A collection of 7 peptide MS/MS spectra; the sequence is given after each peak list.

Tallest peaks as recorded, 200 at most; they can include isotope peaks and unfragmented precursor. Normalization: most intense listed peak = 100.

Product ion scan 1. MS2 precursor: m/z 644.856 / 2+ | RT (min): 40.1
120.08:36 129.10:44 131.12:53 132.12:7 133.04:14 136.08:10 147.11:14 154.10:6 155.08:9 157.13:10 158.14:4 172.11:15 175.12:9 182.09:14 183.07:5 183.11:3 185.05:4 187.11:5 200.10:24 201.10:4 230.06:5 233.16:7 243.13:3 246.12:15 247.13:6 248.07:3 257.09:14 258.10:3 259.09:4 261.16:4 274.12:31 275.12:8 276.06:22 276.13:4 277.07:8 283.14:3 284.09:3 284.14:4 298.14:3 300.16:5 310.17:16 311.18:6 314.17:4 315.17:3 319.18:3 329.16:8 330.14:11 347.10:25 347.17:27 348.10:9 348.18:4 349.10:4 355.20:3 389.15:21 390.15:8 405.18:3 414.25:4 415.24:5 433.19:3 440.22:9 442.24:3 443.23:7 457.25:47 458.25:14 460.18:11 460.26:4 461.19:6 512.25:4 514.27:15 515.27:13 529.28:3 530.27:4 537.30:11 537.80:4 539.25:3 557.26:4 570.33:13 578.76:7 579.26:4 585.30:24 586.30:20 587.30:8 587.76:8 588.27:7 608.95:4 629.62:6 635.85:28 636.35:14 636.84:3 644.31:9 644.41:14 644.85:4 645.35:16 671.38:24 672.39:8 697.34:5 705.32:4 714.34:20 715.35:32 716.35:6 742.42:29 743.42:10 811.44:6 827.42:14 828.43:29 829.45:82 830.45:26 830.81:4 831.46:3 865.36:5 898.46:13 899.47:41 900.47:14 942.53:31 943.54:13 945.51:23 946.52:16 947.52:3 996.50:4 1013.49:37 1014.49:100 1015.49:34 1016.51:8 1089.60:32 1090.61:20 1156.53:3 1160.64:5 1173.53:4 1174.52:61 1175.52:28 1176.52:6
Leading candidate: QAFLSATIPNAR, 99%
Share of listed intensity explained: 34%; Measured neutral mass: 1287.697 Da
Identified fragments:
- y1, 175.12
- y4, 457.25
- y5, 570.33
- y6, 671.38
- y7, 742.42
- y8, 829.45
- y9, 942.53
- y10, 1089.60
- y11, 1160.64
- b2, 200.10
- b3, 347.17
- b4, 460.26
- y4-NH3, 440.22
- y8-H2O, 811.44
- b2-H2O, 182.09
- b2-NH3, 183.07
- b3-H2O, 329.16
- b3-NH3, 330.14
- b4-H2O, 442.24
- b4-NH3, 443.23
- b5-H2O, 529.28
- a2, 172.11
- a3, 319.18
- parent-H2O++, 635.85
- parent++, 644.85
- internal PNA, 283.14
- immonium F, 120.08
- b2 iso1, 201.10
- y4 iso1, 458.25
- parent-H2O++ iso1, 636.35
- parent-H2O++ iso2, 636.84
- y6 iso1, 672.39
- y7 iso1, 743.42
- y8 iso1, 830.45
- y8 iso2, 831.46
- y9 iso1, 943.54
- y10 iso1, 1090.61

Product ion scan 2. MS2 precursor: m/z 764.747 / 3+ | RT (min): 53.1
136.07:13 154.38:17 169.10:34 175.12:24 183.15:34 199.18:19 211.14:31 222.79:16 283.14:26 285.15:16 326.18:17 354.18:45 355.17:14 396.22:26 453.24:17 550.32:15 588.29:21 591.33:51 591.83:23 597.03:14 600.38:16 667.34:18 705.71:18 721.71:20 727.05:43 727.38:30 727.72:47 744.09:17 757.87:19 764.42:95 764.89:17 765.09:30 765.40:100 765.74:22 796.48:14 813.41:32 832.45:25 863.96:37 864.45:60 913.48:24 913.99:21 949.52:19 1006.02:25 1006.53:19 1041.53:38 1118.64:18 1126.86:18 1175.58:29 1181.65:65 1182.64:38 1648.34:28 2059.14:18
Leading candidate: IPANAVTIEMAPHSLM[+15.9949]QAILR, 90%
Share of listed intensity explained: 51%; Measured neutral mass: 2291.219 Da
Identified fragments:
- y1, 175.12
- y5, 600.38
- y10, 1181.65
- y10++, 591.33
- y15++, 863.96
- y16++, 913.48
- y18++, 1006.02
- y19++, 1041.53
- y20+++, 727.05
- b2, 211.14
- b4, 396.22
- a2, 183.15
- internal PAN, 283.14
- internal NAV, 285.15
- internal PANA, 354.18
- internal PANAV, 453.24
- y10++ iso1, 591.83
- y20+++ iso1, 727.38
- y20+++ iso2, 727.72
- y15++ iso1, 864.45
- y16++ iso1, 913.99
- y18++ iso1, 1006.53
- y10 iso1, 1182.64

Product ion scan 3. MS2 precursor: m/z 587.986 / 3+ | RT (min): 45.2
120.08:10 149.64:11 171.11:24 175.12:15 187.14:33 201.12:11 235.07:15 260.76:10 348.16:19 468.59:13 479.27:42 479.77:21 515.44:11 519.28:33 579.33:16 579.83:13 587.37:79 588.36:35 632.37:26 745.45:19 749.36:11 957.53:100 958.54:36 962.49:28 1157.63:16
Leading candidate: LGSTVM[+15.9949]SLPDLLESKR, 90%
Share of listed intensity explained: 59%; Measured neutral mass: 1760.936 Da
Identified fragments:
- y1, 175.12
- y4, 519.28
- y5, 632.37
- y6, 745.45
- y8, 957.53
- y8++, 479.27
- y10, 1157.63
- y10++, 579.33
- b2, 171.11
- internal M[+15.9949]S, 235.07
- internal TVM[+15.9949], 348.16
- y8++ iso1, 479.77
- y8 iso1, 958.54

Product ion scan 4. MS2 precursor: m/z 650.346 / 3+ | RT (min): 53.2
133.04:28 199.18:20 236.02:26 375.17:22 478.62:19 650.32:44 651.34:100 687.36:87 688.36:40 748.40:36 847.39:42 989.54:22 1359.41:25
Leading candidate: MDKIIFLQIC[+57.0215]PDGASIK, 90%
Share of listed intensity explained: 54%; Measured neutral mass: 1948.016 Da
Identified fragments:
- y7, 687.36
- y8, 847.39
- b3, 375.17
- b6, 748.40
- b8, 989.54
- immonium C(cam), 133.04
- y7 iso1, 688.36

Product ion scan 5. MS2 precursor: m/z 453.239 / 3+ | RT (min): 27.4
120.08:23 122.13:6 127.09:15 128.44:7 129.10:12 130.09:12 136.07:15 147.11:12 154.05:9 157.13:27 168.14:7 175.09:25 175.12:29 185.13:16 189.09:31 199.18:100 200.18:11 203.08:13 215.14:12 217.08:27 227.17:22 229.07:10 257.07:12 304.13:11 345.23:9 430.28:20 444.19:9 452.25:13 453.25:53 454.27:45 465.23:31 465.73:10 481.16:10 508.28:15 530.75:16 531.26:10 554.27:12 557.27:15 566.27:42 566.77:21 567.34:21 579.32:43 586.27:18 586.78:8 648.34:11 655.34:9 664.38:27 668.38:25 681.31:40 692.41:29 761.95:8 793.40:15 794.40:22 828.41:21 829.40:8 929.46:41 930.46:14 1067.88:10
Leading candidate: IIAMTC[+57.0215]THAALR, 99%
Share of listed intensity explained: 37%; Measured neutral mass: 1356.695 Da
Identified fragments:
- y1, 175.12
- y4, 430.28
- y5, 567.34
- y6, 668.38
- y7, 828.41
- y8, 929.46
- y8++, 465.23
- y9++, 530.75
- y10++, 566.27
- b2, 227.17
- y10-H2O++, 557.27
- a2, 199.18
- internal AMT, 304.13
- a2 iso1, 200.18
- y8++ iso1, 465.73
- y8 iso1, 930.46

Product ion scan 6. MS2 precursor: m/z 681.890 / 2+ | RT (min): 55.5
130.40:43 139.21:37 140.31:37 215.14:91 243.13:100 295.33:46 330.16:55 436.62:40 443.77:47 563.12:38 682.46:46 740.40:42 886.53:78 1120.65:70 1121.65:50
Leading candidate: IESFPLM[+15.9949]AIVVK, 90%
Share of listed intensity explained: 60%; Measured neutral mass: 1361.765 Da
Identified fragments:
- y8, 886.53
- y8++, 443.77
- y10, 1120.65
- b2, 243.13
- b3, 330.16
- a2, 215.14
- y10 iso1, 1121.65

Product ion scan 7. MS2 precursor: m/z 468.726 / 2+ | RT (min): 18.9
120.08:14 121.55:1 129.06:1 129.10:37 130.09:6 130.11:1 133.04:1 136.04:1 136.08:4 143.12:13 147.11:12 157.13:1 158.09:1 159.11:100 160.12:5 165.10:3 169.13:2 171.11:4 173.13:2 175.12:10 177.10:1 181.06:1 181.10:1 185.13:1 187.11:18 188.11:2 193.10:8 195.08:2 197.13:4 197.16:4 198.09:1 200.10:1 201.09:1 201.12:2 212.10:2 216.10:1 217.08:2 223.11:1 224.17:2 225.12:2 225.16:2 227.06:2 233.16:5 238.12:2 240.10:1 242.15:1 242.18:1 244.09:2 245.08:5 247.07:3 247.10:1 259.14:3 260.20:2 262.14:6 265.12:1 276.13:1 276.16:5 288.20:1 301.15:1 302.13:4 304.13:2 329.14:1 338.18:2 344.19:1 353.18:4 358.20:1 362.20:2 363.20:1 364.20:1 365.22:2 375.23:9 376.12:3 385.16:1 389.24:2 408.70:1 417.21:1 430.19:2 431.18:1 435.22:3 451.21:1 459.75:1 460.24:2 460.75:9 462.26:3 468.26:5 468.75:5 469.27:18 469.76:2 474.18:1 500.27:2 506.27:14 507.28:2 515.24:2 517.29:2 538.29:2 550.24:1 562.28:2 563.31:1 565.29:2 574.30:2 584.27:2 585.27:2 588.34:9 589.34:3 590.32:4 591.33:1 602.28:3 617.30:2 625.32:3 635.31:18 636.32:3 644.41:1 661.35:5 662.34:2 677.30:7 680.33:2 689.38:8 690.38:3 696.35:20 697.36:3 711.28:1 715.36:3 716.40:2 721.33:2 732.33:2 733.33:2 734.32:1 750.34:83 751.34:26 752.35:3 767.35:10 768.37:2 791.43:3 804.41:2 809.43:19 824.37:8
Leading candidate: SVDEMVTR, 99%
Share of listed intensity explained: 46%; Measured neutral mass: 935.437 Da
Identified fragments:
- y1, 175.12
- y2, 276.16
- y3, 375.23
- y4, 506.27
- y5, 635.31
- y6, 750.34
- b2, 187.11
- b3, 302.13
- b4, 431.18
- y1-NH3, 158.09
- y2-NH3, 259.14
- y3-NH3, 358.20
- y5-H2O, 617.30
- y6-H2O, 732.33
- a2, 159.11
- internal VT-CO, 173.13
- internal VT, 201.12
- internal DE-CO, 217.08
- internal DE-H2O, 227.06
- internal DE, 245.08
- internal DEM, 376.12
- a2 iso1, 160.12
- b2 iso1, 188.11
- y4 iso1, 507.28
- y5 iso1, 636.32
- y6 iso1, 751.34
- y6 iso2, 752.35

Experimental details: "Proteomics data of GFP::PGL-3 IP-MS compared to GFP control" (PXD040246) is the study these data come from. The sample material stems from Caenorhabditis elegans. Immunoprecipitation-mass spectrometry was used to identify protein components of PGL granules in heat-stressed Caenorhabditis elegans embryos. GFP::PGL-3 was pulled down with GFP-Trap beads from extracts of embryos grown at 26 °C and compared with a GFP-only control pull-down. Recorded for this sample: material: embryos; treatment: heat stress (26 °C); extract: GFP-Trap immunoprecipitation. Enzyme used for proteolysis: trypsin. For these measurements the instrument was Orbitrap Exploris 480 and fragmentation was done by HCD.